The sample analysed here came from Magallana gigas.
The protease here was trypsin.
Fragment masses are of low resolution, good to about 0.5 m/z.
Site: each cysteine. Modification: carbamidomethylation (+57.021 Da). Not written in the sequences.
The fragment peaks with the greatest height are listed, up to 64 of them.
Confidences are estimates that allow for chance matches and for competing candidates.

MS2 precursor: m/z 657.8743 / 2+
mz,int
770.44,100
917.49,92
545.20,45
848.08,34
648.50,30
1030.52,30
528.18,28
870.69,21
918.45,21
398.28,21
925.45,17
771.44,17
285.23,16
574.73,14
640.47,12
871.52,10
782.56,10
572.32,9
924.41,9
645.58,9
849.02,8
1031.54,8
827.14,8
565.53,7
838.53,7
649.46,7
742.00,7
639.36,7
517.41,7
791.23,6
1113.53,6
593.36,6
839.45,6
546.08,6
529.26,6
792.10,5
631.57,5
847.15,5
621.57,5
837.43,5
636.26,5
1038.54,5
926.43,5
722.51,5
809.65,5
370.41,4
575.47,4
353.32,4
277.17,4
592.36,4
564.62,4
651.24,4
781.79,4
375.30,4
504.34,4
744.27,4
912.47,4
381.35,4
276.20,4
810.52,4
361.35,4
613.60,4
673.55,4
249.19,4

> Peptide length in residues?
Residues: 12.

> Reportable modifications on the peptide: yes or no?
The answer is no.

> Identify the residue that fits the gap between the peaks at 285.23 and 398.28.
With a residue mass of 113.08, leucine or isoleucine (L/I) matches the gap of 113.05.

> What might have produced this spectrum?
GNILFPNDLLAK
Probability correct: 0.99

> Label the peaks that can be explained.
770.44 y7+; 917.49 y8+; 1030.52 y9+; 572.32 y10++; 285.23 b3+; 398.28 b4+; 545.20 b5+; 381.35 b4-NH3+; 528.18 b5-NH3+; 517.41 a5+; 648.50 precursor-H2O++; 529.26 b5-NH3+ 13C; 546.08 b5+ 13C; 771.44 y7+ 13C; 918.45 y8+ 13C; 1031.54 y9+ 13C

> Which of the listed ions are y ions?
y7, y8, y9 and y10.

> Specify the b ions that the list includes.
b3, b4 and b5.